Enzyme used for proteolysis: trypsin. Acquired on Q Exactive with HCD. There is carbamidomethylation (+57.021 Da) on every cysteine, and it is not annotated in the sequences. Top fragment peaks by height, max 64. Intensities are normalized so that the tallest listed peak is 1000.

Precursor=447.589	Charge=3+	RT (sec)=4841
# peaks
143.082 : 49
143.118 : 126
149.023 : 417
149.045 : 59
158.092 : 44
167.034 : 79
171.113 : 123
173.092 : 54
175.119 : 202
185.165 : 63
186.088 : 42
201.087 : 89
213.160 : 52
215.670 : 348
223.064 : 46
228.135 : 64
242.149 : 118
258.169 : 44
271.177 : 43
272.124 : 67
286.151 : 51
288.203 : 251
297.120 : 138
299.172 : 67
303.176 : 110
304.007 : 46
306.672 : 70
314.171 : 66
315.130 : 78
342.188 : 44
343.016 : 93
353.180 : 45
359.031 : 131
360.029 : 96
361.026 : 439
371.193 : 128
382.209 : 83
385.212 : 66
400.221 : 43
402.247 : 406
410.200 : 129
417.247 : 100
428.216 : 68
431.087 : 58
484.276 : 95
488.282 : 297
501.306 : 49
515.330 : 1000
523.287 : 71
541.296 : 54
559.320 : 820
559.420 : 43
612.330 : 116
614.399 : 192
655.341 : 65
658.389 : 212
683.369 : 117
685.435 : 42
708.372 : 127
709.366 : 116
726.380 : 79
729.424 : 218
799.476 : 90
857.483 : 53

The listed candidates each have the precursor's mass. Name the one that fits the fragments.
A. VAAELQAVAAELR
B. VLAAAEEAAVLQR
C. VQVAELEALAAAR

(A)
b and y ions that find a matching peak: 14 for A, 5 for B and 3 for C.

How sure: confident, 99%
Peak annotations: 175.12 y1 +R; 288.20 y2 +L; 417.25 y3 +E; 488.28 y4 +A; 559.32 y5 +A; 658.39 y6 +V; 729.42 y7 +A; 857.48 y8 +Q; 171.11 b2 +VA; 242.15 b3 +A; 371.19 b4 +E; 484.28 b5 +L; 612.33 b6 +Q; 683.37 b7 +A; 158.09 y1-17; 271.18 y2-17; 400.22 y3-17; 541.30 y10-18^2+; 353.18 b4-18; 143.12 a2; 272.12 internal AAE; 299.17 internal QAV; 314.17 internal AEL